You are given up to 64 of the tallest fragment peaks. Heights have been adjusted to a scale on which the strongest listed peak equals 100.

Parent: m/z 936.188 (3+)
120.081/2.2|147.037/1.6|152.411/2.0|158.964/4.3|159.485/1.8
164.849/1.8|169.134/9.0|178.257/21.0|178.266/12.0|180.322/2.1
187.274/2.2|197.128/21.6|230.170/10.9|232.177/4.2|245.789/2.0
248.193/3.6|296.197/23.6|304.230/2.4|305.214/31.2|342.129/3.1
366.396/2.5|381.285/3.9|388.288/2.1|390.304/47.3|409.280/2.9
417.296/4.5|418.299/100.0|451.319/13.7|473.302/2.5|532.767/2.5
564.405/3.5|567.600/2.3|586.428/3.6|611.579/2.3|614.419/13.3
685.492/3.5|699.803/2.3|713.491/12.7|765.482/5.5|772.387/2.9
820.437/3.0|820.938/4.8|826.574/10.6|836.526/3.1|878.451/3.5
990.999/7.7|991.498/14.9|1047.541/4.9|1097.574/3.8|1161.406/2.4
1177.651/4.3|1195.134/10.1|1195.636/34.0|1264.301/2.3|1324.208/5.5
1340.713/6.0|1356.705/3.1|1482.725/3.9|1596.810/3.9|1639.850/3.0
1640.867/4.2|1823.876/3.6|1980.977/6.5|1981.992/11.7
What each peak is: -
First choice: no reliable match
Precursor neutral mass: 2805.542 Da

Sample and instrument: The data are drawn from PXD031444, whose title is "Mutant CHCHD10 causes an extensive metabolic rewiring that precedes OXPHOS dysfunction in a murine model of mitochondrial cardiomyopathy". Material from Mus musculus was analysed. Protein cleavage by trypsin. The mass spectrometer used was Orbitrap Fusion Lumos, with HCD as the fragmentation method.